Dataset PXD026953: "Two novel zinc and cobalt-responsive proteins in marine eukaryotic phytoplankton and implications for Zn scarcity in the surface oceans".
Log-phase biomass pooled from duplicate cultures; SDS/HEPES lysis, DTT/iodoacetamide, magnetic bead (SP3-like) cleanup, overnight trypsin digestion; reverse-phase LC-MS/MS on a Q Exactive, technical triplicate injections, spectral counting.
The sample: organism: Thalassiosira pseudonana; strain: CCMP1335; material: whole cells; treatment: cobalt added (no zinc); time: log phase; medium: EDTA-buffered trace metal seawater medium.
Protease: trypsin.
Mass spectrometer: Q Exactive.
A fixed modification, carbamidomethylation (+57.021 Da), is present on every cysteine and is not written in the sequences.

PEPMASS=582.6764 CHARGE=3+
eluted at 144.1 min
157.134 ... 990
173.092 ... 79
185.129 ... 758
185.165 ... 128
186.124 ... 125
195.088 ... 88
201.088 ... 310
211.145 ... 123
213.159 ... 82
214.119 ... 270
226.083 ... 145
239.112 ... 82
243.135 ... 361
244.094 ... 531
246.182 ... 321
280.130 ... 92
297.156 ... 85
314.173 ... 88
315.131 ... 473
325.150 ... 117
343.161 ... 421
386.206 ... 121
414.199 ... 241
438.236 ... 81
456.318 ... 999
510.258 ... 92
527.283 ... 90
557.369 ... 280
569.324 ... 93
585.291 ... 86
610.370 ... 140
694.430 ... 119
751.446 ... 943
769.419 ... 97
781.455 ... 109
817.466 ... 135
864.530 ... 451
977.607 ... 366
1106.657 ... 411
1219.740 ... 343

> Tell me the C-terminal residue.
K = lysine.

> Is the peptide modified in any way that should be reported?
No reportable modification.

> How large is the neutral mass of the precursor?
1745.007 Da, where the mass equals 3 times (m/z − 1.00728).

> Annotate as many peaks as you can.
{"246.18": "y2", "456.32": "y4", "557.37": "y5", "694.43": "y6", "751.45": "y7", "864.53": "y8", "977.61": "y9", "1106.66": "y10", "1219.74": "y11", "610.37": "y11 2+", "781.46": "y14 2+", "185.13": "b2", "314.17": "b3", "527.28": "b5", "769.42": "b7", "510.26": "b5-NH3", "157.13": "a2", "173.09": "internal AE-CO", "185.17": "internal VL-CO", "186.12": "internal NV-CO", "195.09": "internal GH", "201.09": "internal AE", "211.15": "internal PL", "213.16": "internal VL", "214.12": "internal NV", "226.08": "internal EN-H2O", "239.11": "internal HT", "243.14": "internal LE", "244.09": "internal EN", "315.13": "internal AEN", "325.15": "internal ENV-H2O", "343.16": "internal ENV", "414.20": "internal AENV"}

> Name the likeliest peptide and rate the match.
IAENVLELIGHTPLVK
Certainty: 99%
Close rivals: none

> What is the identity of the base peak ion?
m/z 456.318, ion y4, the last 4 residues (PLVK), charge 1+.

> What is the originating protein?
Cysteine synthase (THAPSDRAFT_270338, B8BUL0, Thalassiosira pseudonana), residues 47 to 62.